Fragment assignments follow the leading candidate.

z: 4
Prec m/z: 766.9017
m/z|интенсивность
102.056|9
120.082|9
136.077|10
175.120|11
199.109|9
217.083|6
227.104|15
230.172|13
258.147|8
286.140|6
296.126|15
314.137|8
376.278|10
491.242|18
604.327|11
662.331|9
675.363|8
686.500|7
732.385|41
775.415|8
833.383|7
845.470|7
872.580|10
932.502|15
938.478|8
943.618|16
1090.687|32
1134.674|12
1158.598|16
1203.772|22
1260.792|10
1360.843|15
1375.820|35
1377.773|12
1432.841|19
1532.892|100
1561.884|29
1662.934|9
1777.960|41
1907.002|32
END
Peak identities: 175.120: y1, 491.242: y5, 604.327: y6, 675.363: y7, 732.385: y8, 845.470: y9, 932.502: y10, 1158.598: y12, 686.500: b2, 872.580: b3, 943.618: b4, 1090.687: b5, 1203.772: b6, 1260.792: b7, 1375.820: b8, 1432.841: b9, 1561.884: b10, 1662.934: b11, 1777.960: b12, 1907.002: b13, 199.109: EP-CO internal, 217.083: TD internal, 227.104: EP internal, 258.147: SLG internal, 286.140: LGD internal, 296.126: PES-H2O internal, 314.137: PES internal, 102.056: imm E, 120.082: imm F, 230.172: cleaved tag
Interpretation: (+229.16)-K(+229.16)VWAFLGDGETDEPESLGAIGMAGR, almost certain, 99%
PTMs: a TMT 6/10/11-plex tag on the N-terminus and a TMT 6/10/11-plex tag on K1 | Molecular formula: C130[13C]8H216N32[15N]2O42S | Calculated mass: 3063.5741 Da | Precursor error: +1.2 ppm | Share of listed intensity explained: 72% | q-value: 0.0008 | Organism: Cupriavidus necator | Observed mass: 3063.578 Da

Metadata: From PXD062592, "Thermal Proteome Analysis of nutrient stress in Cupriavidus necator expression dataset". Taxonomy: Cupriavidus necator H16. The sample: strain: H16; material: cells. The digest was prepared with trypsin. Instrument used: Q Exactive. Note that fragments of known charge are reported as if singly charged.